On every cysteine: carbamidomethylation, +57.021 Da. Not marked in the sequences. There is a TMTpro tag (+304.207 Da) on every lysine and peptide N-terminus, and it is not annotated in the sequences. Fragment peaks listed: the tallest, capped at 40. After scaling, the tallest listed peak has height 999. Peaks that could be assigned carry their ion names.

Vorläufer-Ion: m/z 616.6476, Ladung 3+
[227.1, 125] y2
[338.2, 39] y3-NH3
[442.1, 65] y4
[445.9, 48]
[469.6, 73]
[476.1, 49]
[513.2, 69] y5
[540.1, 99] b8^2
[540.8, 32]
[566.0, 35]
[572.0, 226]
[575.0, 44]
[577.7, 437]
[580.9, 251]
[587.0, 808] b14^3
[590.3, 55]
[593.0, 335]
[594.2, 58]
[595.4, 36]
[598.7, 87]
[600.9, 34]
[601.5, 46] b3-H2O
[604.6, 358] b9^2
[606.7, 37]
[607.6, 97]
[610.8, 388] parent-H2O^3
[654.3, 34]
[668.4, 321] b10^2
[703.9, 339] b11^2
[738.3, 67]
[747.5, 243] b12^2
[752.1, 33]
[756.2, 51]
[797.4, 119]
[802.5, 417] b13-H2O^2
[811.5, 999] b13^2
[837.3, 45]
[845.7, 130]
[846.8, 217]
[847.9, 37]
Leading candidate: RASASSSQQQASQHA
Posterior probability: 99%
PTMs: only the fixed ones; Formula: C67[13C]7H123N25[15N]2O28; Intensity explained: 62%; Backbone bonds with an ion: 7 of 14; Precursor neutral mass: 1846.921 Da; Peptide ends: one end was not made by the enzyme

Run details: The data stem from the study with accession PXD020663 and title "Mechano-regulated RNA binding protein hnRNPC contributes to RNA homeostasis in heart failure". Biological source: Homo sapiens. Proteins were digested with trypsin. Which instrument and fragmentation? Orbitrap Fusion Lumos and CID. Expect fragment mass errors of up to 0.5 m/z.